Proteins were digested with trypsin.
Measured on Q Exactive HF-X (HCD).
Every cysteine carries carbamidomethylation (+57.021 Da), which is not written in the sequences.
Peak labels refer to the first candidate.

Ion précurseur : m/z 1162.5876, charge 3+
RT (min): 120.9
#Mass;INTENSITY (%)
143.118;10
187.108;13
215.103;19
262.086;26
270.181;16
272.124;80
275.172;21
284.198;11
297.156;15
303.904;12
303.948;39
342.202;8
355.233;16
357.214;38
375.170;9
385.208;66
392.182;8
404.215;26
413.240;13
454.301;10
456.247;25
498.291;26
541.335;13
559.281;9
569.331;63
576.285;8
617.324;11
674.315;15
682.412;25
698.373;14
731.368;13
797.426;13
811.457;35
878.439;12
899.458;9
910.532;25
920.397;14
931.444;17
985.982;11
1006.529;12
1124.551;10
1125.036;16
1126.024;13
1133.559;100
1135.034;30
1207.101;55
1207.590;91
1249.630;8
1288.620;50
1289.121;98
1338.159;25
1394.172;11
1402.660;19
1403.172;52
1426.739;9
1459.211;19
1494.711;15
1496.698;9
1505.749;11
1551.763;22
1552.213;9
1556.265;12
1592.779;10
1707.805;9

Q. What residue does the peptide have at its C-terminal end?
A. Residue: lysine (K).

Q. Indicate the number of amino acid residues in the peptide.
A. Number of residues: 31.

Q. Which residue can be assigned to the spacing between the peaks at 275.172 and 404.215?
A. The interval measures 129.043 and matches glutamate (E), residue mass 129.043.

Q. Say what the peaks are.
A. 187.108 [a2], 215.103 [b2], 270.181 [VGI internal], 272.124 [b3], 275.172 [y3], 284.198 [GIL internal], 297.156 [PAQ internal], 342.202 [LEV internal], 355.233 [GILA internal], 357.214 [a4], 385.208 [b4], 392.182 [EVY internal], 404.215 [y4], 413.240 [ALEV internal], 498.291 [b5], 541.335 [a6], 559.281 [y10-H2O++], 569.331 [b6], 617.324 [y6], 674.315 [PAQYVD internal], 682.412 [b7], 731.368 [y7], 811.457 [b8], 878.439 [y8], 910.532 [b9], 1006.529 [y9], 1124.551 [y20-H2O++], 1125.036 [y20-NH3++], 1133.559 [y20++], 1207.101 [y21++], 1288.620 [y22++], 1289.121 [y22++ M+1], 1338.159 [y23++], 1394.172 [y24-NH3++], 1402.660 [y24++], 1403.172 [y24++ M+1], 1459.211 [y25++], 1592.779 [y14], 1707.805 [y15]

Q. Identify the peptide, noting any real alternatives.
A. {"DVGILALEVYFPAQYVDQTDLEKFNNVEAGK": "99%"}

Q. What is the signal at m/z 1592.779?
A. m/z 1592.779 represents y14, namely the last 14 residues (QTDLEKFNNVEAGK), charge 1+.